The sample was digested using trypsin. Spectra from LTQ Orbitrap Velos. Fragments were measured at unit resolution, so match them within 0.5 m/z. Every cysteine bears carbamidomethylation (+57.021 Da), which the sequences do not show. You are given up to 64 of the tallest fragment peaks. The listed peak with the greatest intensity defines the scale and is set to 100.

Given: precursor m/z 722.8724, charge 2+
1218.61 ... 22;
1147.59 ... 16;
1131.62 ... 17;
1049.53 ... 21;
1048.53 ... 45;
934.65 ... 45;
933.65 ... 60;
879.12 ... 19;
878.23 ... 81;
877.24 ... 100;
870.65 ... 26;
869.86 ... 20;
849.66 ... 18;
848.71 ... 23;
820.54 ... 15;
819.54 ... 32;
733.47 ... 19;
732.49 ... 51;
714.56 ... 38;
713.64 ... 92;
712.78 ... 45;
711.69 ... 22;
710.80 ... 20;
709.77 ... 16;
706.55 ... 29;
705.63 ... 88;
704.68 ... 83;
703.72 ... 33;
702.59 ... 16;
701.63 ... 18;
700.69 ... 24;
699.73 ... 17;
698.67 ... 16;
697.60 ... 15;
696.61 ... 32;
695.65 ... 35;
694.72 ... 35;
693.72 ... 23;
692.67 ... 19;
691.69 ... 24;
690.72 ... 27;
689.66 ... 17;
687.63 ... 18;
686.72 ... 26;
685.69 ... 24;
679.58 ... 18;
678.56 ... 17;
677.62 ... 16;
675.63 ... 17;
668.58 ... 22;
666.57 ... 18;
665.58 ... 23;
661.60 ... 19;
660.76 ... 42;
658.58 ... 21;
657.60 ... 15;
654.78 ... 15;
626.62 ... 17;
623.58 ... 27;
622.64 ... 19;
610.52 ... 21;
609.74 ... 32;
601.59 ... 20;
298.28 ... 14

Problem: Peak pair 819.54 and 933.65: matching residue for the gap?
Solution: With a residue mass of 114.04, asparagine (N) matches the gap of 114.11.

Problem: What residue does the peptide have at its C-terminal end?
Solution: R, arginine.

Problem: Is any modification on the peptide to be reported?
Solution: The answer is yes: oxidation on M10.

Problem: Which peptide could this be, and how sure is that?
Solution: IIAVDNSPAM[Oxidation]IER, probability 0.99

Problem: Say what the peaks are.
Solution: b3 298.28 | b6 626.62 | y6 732.49 | y6 M+1 733.47 | y7 819.54 | y7 M+1 820.54 | y8 933.65 | y8 M+1 934.65 | y9 1048.53 | y9 M+1 1049.53 | y10 1147.59 | y11 1218.61

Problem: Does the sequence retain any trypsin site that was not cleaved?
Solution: No missed cleavages.

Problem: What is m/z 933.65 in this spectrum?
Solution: At m/z 933.65 the ion is y8, which denotes the last 8 residues (NSPAMIER), charge 1+.